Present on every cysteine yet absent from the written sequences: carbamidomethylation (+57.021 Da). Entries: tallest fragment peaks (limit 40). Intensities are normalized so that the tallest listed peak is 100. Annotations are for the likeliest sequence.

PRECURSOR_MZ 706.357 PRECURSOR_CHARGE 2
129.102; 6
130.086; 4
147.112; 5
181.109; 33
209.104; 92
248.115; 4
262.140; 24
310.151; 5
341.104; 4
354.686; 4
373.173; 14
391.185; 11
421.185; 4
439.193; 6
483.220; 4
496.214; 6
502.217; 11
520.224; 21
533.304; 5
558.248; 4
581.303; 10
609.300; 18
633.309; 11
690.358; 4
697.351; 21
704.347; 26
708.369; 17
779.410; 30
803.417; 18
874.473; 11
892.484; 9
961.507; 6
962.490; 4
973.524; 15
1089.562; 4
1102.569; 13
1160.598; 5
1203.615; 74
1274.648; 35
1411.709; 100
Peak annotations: 129.102: y1-H2O; 130.086: y1-NH3; 147.112: y1; 181.109: a2; 209.104: b2; 262.140: y2; 310.151: b3; 354.686: b7 2+; 373.173: y3-H2O; 391.185: y3; 421.185: b4-H2O; 439.193: b4; 496.214: b5; 502.217: y4-H2O; 520.224: y4; 581.303: a6; 609.300: b6; 633.309: y5; 690.358: b7-H2O; 697.351: parent-H2O 2+; 704.347: y6; 708.369: b7; 779.410: b8; 803.417: y7; 874.473: b9-H2O; 892.484: b9; 973.524: y9; 1102.569: y10; 1203.615: y11; 1274.648: y12; 1411.709: parent
Peptide: HATEGIVAIEEDK
Probability: 0.99
Modifications: none
Chemical formula: C60H98N16O23
Calculated mass: 1410.6991 Da
Bonds covered: 12 of 12
Observed mass: 1410.699 Da
Order not shown by the fragments: none

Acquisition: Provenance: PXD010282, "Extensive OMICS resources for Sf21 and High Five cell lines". Species in the dataset: Spodoptera frugiperda and Trichoplusia ni. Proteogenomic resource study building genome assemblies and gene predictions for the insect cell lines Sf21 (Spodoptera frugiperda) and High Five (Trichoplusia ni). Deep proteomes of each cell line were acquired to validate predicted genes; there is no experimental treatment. Recorded for this sample: strain: High Five; material: cells; extract: tryptic peptides, high pH reversed-phase prefractionated; method: MaxQuant Andromeda peak list, HCD FTMS. The protease here was trypsin. The peak lists were processed by MaxQuant, which moves fragments of known charge to their 1+ m/z.